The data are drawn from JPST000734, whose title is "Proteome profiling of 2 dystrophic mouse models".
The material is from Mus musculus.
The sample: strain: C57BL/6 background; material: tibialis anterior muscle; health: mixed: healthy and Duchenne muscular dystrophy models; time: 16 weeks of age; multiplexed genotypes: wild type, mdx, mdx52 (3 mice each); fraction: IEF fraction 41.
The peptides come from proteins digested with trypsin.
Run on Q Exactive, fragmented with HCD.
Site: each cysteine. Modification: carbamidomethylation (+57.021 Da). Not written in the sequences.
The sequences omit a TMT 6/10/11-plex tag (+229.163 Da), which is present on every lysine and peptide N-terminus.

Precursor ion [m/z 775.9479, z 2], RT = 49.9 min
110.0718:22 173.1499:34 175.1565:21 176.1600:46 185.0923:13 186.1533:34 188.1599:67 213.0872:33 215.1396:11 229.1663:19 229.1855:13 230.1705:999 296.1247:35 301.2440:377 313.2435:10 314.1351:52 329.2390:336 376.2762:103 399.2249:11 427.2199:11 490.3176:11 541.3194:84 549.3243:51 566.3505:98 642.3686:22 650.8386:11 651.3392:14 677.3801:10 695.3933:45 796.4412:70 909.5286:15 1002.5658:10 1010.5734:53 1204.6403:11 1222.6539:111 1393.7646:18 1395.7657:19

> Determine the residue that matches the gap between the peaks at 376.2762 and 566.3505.
The distance between the peaks is 190.0743, which fits the residue mass of tryptophan (W) with oxidation to kynurenine, 190.0742.

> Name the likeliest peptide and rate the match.
VPDTITEW[Trp->Kynurenin]K
Chance of being right: 90%

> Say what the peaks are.
185.0923 [internal PD-CO], 213.0872 [internal PD], 215.1396 [internal TI], 230.1705 [whole tag], 296.1247 [internal PDT-H2O], 301.2440 [a1], 314.1351 [internal PDT], 329.2390 [b1], 376.2762 [y1], 427.2199 [internal PDTI], 541.3194 [b3], 549.3243 [y2-NH3], 566.3505 [y2], 642.3686 [b4], 677.3801 [y3-H2O], 695.3933 [y3], 796.4412 [y4], 909.5286 [y5], 1010.5734 [y6], 1204.6403 [y8-H2O], 1222.6539 [y8]

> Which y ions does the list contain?
y1, y2, y3, y4, y5, y6 and y8.